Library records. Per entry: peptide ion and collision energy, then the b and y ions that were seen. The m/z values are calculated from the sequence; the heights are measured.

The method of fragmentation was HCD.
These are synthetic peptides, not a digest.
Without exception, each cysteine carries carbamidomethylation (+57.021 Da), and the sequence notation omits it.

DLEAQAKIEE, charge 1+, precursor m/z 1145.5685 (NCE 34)
229.118 579 b2
277.103 40 y2
358.161 999 b3
390.187 50 y3
429.198 829 b4
518.282 490 y4
557.257 350 b5
589.319 310 y5
628.294 649 b6
717.378 50 y6
756.389 90 b7
788.415 110 y7
869.473 659 b8
917.457 40 y8
998.515 210 b9
1030.542 30 y9

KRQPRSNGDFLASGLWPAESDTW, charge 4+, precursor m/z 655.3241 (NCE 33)
205.097 759 y1
285.203 20 b2
306.145 160 y2
396.207 10 b10 3+
433.902 20 b11 3+
434.249 20 b7 2+
457.581 20 b12 3+
505.599 20 b14 3+
508.204 10 y4
520.273 250 b9 2+
543.294 20 b15 3+
593.807 160 b10 2+
605.320 180 b16 3+
637.671 20 b17 3+
650.349 160 b11 2+
685.868 120 b12 2+
729.384 40 b13 2+
757.895 729 b14 2+
805.336 210 y7
814.437 999 b15 2+
907.476 470 b16 2+
1039.539 10 b9
1056.043 40 b19 2+
1157.072 30 b21 2+

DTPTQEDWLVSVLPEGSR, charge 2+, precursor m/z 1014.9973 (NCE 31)
175.119 80 y1
217.082 20 b2
262.151 20 y2
319.172 140 y3
448.215 20 y4
545.268 999 y5
658.352 470 y6
672.284 60 b6
787.310 20 b7
844.452 819 y8
906.960 60 y16 2+
943.521 549 y9
973.390 80 b8
1056.605 380 y10
1086.474 80 b9
1185.542 50 b10
1242.684 210 y11
1357.711 200 y12
1486.754 160 y13
1614.812 50 y14
1715.860 30 y15

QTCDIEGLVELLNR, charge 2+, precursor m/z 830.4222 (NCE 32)
175.119 160 y1
230.114 160 b2
289.162 200 y2
390.144 50 b3
402.246 220 y3
505.171 110 b4
515.330 320 y4
618.255 50 b5
644.373 440 y5
743.441 470 y6
747.298 20 b6
856.525 160 y7
913.547 999 y8
917.403 10 b8
1042.589 999 y9
1155.673 260 y10
1270.700 220 y11
1430.731 280 y12
1531.778 30 y13

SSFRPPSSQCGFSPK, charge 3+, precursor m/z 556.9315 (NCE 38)
147.113 210 y1
175.071 170 b2
239.624 30 b4 2+
244.166 999 y2
288.150 110 b5 2+
331.198 240 y3
336.677 20 b6 2+
348.163 10 y6 2+
380.193 20 b7 2+
478.241 200 b4
535.287 180 y5
547.750 20 y10 2+
575.294 20 b5
596.277 60 y11 2+
672.346 50 b6
674.327 40 y12 2+
695.318 230 y6
747.862 130 y13 2+
759.378 70 b7
791.378 50 y14 2+
823.377 30 y7
846.410 50 b8
910.409 30 y8
974.469 30 b9
997.441 30 y9
1094.494 20 y10
1191.521 60 b11
1338.590 10 b12

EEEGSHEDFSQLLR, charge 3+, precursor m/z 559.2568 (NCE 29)
175.119 509 y1
259.092 150 b2
265.176 20 y4 2+
288.203 500 y2
308.692 70 y5 2+
401.287 999 y3
529.346 929 y4
572.791 549 y9 2+
616.378 909 y5
644.818 849 y11 2+
709.339 789 y12 2+
763.446 280 y6
773.860 120 y13 2+
878.473 360 y7
1007.516 330 y8